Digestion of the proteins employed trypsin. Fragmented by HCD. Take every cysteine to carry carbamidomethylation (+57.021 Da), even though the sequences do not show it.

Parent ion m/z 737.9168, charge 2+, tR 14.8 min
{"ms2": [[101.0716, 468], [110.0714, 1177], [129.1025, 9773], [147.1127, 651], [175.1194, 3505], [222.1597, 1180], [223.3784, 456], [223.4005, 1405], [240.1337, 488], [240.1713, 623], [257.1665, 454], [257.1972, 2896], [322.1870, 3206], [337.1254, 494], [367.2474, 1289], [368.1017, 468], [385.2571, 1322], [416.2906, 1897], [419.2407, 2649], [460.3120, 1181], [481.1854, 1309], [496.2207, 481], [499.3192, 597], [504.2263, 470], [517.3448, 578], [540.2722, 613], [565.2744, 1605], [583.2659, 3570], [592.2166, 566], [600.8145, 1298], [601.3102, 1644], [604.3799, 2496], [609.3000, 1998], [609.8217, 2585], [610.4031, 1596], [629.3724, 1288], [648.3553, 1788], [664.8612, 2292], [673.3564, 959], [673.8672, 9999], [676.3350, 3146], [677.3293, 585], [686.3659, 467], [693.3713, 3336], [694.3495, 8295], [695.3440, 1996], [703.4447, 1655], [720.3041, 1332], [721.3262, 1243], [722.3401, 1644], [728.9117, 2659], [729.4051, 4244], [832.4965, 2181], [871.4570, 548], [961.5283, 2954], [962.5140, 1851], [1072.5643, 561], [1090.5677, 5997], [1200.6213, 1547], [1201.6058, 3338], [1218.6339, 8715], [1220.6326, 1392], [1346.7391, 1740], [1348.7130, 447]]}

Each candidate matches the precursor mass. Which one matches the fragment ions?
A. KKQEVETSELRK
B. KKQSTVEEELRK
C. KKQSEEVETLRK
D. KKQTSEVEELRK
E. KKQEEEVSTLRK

E, that is, KKQEEEVSTLRK. Matching the b and y ions to the spectrum gives 11 for A, 10 for B, 11 for C, 10 for D and 16 for E.

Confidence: 0.99
Identified fragments:
y(1) 147.1127
y(3) 416.2906
y(4) 517.3448
y(5) 604.3799
y(6) 703.4447
y(7) 832.4965
y(8) 961.5283
y(9) 1090.5677
y(10) 1218.6339
y(10)(2+) 609.8217
y(11) 1346.7391
y(11)(2+) 673.8672
b(2) 257.1972
b(3) 385.2571
b(7) 871.4570
b(11)(2+) 664.8612
y(1)-H2O 129.1025
y(9)-H2O 1072.5643
y(10)-H2O 1200.6213
y(10)-NH3 1201.6058
y(10)-H2O(2+) 600.8145
y(10)-NH3(2+) 601.3102
b(2)-NH3 240.1713
b(3)-H2O 367.2474
precursor-H2O(2+) 728.9117
precursor-NH3(2+) 729.4051
imm(Q) 101.0716